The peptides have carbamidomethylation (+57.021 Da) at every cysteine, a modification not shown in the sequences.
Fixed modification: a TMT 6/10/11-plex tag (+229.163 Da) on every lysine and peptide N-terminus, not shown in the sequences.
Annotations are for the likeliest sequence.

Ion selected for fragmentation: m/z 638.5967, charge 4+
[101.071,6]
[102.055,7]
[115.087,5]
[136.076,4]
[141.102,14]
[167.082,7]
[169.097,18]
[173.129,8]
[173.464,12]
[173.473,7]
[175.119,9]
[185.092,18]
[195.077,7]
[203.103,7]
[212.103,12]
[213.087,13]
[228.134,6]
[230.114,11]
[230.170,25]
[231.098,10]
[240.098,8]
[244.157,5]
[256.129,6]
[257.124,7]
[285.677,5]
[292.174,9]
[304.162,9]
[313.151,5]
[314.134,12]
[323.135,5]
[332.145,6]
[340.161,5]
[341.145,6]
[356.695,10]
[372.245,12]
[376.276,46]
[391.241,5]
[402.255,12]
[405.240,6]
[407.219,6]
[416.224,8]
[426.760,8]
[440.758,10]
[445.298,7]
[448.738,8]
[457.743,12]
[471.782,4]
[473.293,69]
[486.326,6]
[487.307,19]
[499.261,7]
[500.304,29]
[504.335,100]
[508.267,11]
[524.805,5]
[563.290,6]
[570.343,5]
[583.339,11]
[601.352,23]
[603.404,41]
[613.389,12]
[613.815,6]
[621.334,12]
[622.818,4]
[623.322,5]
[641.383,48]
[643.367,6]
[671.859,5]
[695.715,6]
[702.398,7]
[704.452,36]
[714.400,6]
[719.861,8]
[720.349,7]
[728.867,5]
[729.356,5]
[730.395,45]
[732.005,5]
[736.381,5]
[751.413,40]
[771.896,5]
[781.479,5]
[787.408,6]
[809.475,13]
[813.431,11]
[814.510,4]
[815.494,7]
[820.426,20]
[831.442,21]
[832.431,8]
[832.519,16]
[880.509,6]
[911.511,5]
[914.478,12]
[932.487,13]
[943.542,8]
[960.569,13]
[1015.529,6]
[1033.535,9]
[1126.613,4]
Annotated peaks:
101.07  immonium Q
102.06  immonium E
185.09  TT-H2O internal
203.10  TT internal
212.10  QT-H2O internal
213.09  TE-H2O internal
228.13  VQ internal
230.11  QT internal
230.17  tag ion
231.10  TE internal
244.16  y2-NH3++
257.12  QQ internal
314.13  TET-H2O internal
332.15  TET internal
372.25  b2
376.28  y1
471.78  y6-H2O++
486.33  y2-H2O
487.31  y2-NH3
500.30  b3
504.34  y2
583.34  b4-H2O
601.35  b4
603.40  y3
702.40  a5
704.45  y4
730.40  b5
751.41  y11-NH3++
813.43  b6-H2O
831.44  b6
914.48  b7-H2O
932.49  b7
943.54  y6-NH3
960.57  y6
1015.53  b8-H2O
1033.54  b8
Leading candidate: AAQTETTTQTETVQQTVQK 0.99
Modified residues: only the fixed ones; Molecular formula: C101[13C]8H185N27[15N]2O40; Monoisotopic mass: 2550.3543 Da; Share of listed intensity explained: 53%; Protein's organism: Chaetomium thermophilum; Observed mass: 2550.358 Da; Residues whose order the peaks leave open: A1-A2, Q9-V13

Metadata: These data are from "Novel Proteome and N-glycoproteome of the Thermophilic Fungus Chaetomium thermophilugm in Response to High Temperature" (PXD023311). Sample origin: Thermochaetoides thermophila. The sample: strain: CGMCC 3.17990; material: mycelium; medium: CCM medium; time: 3 days growth; temperature: 30, 50 and 55 °C mixed in one TMT set; fraction: 4. Protein digestion was performed with trypsin. Spectra from Q Exactive Plus, fragmentation method HCD.